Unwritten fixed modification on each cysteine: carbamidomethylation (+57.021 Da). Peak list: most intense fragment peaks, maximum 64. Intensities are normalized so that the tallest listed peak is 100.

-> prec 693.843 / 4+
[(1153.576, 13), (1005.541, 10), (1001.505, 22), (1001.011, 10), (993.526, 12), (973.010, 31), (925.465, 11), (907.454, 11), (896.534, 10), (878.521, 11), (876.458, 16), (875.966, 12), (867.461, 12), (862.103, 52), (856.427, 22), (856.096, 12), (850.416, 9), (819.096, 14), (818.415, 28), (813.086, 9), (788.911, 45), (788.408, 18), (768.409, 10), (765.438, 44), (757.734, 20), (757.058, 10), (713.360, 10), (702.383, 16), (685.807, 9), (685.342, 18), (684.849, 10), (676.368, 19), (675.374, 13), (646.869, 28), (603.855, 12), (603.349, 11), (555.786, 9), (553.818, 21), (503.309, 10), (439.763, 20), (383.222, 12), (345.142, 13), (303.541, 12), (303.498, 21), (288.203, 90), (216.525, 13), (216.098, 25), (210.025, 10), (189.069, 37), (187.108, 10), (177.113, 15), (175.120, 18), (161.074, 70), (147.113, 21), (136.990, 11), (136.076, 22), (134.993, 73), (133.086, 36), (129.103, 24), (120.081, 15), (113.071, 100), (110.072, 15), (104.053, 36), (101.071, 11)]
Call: GMMTTIHSYTNDQSVLDLPHKDLR 99%
Mods: none | Bond coverage: 13 of 23 | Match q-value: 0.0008 | Protein match: Glyceraldehyde-3-phosphate dehydrogenase (gap, A0ABT6TRD7) | Location: 173-196 | Precursor neutral mass: 2771.343 Da
Fragment assignments: y2 = 288.20, a2 = 161.07, y22^3+ = 862.10, y6 = 765.44, b2 = 189.07, immonium M = 104.05, y21^3+ = 818.42, y11^2+ = 646.87, internal TN = 216.10, immonium Y = 136.08, y17^2+ isotope = 1001.51, y9^2+ = 553.82, y7^2+ = 439.76, y1 = 175.12, y12-NH3^2+ = 702.38, immonium H = 110.07, y10^2+ isotope = 603.86, y15^2+ = 875.97, y6^2+ = 383.22, immonium Q = 101.07, y10^2+ = 603.35, y7 = 878.52, internal SV = 187.11, y17^2+ = 1001.01, y13^2+ = 768.41, y18^3+ = 713.36

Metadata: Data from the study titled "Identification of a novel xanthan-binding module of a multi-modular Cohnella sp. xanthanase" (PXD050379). Organism(s): Cohnella sp. Recorded for this sample: strain: 56 VKM B-36720; genome: JAZDQE000000000; material: culture supernatant (secretome); extract: in-gel tryptic digest. For digestion, trypsin was used. Instrument: Q Exactive HF, HCD.